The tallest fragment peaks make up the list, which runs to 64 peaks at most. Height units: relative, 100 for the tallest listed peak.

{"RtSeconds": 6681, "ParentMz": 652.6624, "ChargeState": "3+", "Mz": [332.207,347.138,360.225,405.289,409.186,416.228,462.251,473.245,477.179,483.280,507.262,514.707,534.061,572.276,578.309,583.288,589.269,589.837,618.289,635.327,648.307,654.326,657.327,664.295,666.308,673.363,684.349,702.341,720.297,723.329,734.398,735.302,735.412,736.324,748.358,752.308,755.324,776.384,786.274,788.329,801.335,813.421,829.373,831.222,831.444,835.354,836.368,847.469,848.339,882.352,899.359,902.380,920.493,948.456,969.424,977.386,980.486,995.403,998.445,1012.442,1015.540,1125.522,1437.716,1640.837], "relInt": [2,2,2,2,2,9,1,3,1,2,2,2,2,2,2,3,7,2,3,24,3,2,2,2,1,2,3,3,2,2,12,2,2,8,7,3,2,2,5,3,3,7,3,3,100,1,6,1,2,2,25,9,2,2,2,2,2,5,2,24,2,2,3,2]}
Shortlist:
* LAM[Oxidation]QEFM[Dioxidation]ILPVGAANFR - very likely
Molecular formula: C87H138N22O25S2
Bonds covered: 9 of 16
Source protein: Alpha-enolase (ENO1, P06733)
Neutral mass: 1954.965 Da
Marked peaks: 507.262 (y4+), 578.309 (y5+), 635.327 (y6+), 734.398 (y7+), 831.444 (y8+), 416.228 (y8++), 684.349 (y12++), 589.269 (b5+), 736.324 (b6+), 899.359 (b7+), 1012.442 (b8+), 1125.522 (b9+), 618.289 (y6-NH3+), 882.352 (b7-NH3+), 995.403 (b8-NH3+), 347.138 (AM[Oxidation]Q internal)

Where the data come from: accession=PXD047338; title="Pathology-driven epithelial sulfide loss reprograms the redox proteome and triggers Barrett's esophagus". The sample was taken from Homo sapiens. Recorded for this sample: material: esophageal biopsy. The protease here was trypsin. Mass spectrometer: timsTOF Pro 2.